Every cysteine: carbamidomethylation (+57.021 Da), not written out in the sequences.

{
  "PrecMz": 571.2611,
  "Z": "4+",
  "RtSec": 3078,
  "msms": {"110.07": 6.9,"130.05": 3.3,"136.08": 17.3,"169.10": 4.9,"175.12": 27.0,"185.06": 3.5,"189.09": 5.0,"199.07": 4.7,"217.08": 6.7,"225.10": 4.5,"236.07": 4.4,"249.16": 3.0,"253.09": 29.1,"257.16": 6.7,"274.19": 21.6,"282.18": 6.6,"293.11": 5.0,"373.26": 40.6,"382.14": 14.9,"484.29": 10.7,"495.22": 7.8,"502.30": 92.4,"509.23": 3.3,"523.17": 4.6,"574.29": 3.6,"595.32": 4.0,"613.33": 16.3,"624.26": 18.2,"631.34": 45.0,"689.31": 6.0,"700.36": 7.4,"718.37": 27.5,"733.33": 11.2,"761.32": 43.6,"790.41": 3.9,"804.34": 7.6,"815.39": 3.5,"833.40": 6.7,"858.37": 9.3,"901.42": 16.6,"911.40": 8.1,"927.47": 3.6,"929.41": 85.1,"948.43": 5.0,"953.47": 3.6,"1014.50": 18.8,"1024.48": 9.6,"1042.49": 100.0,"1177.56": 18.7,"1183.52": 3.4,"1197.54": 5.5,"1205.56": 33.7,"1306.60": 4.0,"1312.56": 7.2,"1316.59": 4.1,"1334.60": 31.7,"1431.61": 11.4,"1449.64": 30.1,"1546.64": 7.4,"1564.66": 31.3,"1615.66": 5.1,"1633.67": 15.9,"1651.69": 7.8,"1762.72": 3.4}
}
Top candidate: DHEIEHPALYEDDSEEVVR (prob. 0.99)
PTMs: none; Cleavages seen: 17 of 18; Order not shown by the fragments: D1-H2
Fragment annotation: immonium H 110.07, immonium Y 136.08, PA internal 169.10, y1 175.12, SE-CO internal 189.09, SE-H2O internal 199.07, SE internal 217.08, a2 225.10, b2 253.09, y2-NH3 257.16, y2 274.19, PAL internal 282.18, YE internal 293.11, y3 373.26, b3 382.14, y4-H2O 484.29, b4 495.22, y4 502.30, HEIE internal 509.23, YEDD internal 523.17, PALYE internal 574.29, y5-H2O 613.33, b5 624.26, y5 631.34, PALYED internal 689.31, y6-H2O 700.36, y6 718.37, a6 733.33, b6 761.32, y7-H2O 815.39, y7 833.40, b7 858.37, a8 901.42, b8-H2O 911.40, b8 929.41, y8 948.43, a9 1014.50, b9-H2O 1024.48, b9 1042.49, a10 1177.56, b10 1205.56, a11 1306.60, b11-H2O 1316.59, b11 1334.60, b12-H2O 1431.61, b12 1449.64, b13-H2O 1546.64, b13 1564.66, b14-H2O 1633.67, b14 1651.69, b15-H2O 1762.72

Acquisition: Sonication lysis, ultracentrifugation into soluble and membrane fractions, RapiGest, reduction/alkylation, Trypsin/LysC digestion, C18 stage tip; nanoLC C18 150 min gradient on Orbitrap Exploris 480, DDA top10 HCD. The proteins were cleaved with trypsin. The experiment used Orbitrap Exploris 480 as its mass spectrometer.